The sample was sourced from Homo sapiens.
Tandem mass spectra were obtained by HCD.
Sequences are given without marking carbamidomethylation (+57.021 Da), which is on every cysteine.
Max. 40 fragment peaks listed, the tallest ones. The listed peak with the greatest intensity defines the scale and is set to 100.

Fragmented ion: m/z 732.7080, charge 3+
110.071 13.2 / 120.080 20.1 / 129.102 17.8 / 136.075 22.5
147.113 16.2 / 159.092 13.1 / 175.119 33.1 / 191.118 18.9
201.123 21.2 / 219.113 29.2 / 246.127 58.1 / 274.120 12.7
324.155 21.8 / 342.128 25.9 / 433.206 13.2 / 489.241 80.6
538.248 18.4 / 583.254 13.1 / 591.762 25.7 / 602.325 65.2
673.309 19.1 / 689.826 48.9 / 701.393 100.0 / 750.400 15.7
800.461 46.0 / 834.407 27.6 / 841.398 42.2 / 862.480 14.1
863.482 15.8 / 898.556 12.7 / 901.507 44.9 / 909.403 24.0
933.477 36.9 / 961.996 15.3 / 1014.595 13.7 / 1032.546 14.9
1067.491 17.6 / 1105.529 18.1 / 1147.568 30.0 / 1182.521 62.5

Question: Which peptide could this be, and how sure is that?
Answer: {"CLQDRPAPEDLTVVLGQER": "99%"}

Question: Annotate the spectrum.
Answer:
m/z 175.119: y(1)
m/z 201.123: internal TV
m/z 246.127: a(2)
m/z 274.120: b(2)
m/z 342.128: internal PED
m/z 489.241: y(4)
m/z 583.254: b(10)-NH3 2+
m/z 591.762: b(10) 2+
m/z 602.325: y(5)
m/z 673.309: b(5)
m/z 689.826: b(12)-H2O 2+
m/z 701.393: y(6)
m/z 800.461: y(7)
m/z 841.398: b(7)
m/z 901.507: y(8)
m/z 961.996: y(17) 2+
m/z 1014.595: y(9)
m/z 1067.491: b(9)
m/z 1182.521: b(10)